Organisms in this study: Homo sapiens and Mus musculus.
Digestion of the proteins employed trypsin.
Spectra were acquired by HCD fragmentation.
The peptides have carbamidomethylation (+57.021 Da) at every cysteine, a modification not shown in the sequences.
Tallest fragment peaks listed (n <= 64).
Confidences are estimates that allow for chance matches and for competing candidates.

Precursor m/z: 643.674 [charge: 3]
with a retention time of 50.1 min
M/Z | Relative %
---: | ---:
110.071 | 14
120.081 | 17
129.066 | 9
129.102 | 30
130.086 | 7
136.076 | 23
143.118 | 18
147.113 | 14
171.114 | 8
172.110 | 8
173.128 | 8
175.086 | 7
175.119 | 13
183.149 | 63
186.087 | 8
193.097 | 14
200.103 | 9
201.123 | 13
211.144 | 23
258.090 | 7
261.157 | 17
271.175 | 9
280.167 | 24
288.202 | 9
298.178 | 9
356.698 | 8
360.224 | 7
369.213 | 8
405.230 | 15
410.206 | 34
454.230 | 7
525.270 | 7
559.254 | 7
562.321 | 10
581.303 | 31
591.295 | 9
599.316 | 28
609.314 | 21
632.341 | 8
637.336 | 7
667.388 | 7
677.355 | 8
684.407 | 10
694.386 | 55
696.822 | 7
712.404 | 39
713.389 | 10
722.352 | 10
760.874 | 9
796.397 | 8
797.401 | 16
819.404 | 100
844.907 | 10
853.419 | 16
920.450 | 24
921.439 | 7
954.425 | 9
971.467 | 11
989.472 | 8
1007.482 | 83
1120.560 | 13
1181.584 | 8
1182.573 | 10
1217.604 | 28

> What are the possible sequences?
QATLGAGLPISTPCTTVNK
Certainty: 0.99

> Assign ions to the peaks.
147.113 y1 +K
261.157 y2 +N
360.224 y3 +V
562.321 y5 +TT
722.352 y6 +C
819.404 y7 +P
410.206 y7++
920.450 y8 +T
1007.482 y9 +S
1120.560 y10 +I
609.314 y11++ +P
200.103 b2 +QA
599.316 b7
712.404 b8 +L
129.102 y1-H2O
130.086 y1-NH3
989.472 y9-H2O
454.230 b5-NH3
525.270 b6-NH3
581.303 b7-H2O
694.386 b8-H2O
172.110 a2
684.407 a8
129.066 internal GA
143.118 internal LG-CO
171.114 internal LG
173.128 internal IS-CO
183.149 internal LP-CO
186.087 internal GAG
201.123 internal IS
211.144 internal LP
258.090 internal PC
280.167 internal PIS-H2O
298.178 internal PIS
559.254 internal PCTTV

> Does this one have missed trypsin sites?
No.